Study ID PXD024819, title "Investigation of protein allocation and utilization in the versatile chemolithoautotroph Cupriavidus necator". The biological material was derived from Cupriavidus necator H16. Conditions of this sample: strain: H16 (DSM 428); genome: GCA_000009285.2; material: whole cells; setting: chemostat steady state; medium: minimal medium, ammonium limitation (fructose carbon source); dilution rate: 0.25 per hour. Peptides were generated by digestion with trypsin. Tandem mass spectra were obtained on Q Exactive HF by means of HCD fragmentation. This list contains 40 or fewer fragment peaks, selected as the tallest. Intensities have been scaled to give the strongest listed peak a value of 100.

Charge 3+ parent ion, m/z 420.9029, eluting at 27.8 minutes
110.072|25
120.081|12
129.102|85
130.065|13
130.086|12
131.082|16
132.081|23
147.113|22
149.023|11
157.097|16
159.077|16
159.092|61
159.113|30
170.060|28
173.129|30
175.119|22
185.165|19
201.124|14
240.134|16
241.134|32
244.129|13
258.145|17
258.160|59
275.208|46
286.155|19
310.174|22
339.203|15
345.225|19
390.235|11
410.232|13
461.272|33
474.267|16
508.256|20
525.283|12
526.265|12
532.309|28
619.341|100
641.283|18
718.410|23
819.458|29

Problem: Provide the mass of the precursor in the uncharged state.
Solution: Evaluating 3 × (m/z − 1.00728) gives 1259.687 Da.

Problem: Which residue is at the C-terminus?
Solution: K, that is, lysine.

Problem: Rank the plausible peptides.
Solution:
1) WVGVTVSAADKK, 99%

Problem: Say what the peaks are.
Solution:
* 147.113 = y1+
* 275.208 = y2+
* 390.235 = y3+
* 461.272 = y4+
* 532.309 = y5+
* 619.341 = y6+
* 310.174 = y6++
* 718.410 = y7+
* 819.458 = y8+
* 410.232 = y8++
* 286.155 = b2+
* 129.102 = y1-H2O+
* 130.086 = y1-NH3+
* 258.145 = y5-NH3++
* 525.283 = b5-H2O+
* 258.160 = a2+
* 131.082 = SA-CO internal
* 157.097 = VG internal
* 159.077 = SA internal
* 173.129 = VT-CO internal
* 201.124 = VT internal
* 244.129 = DK internal
* 159.092 = W immonium

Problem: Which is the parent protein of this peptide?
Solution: dTDP-4-dehydrorhamnose 3,5-epimerase (rfbC, Q0K7N9), residues 99 to 110.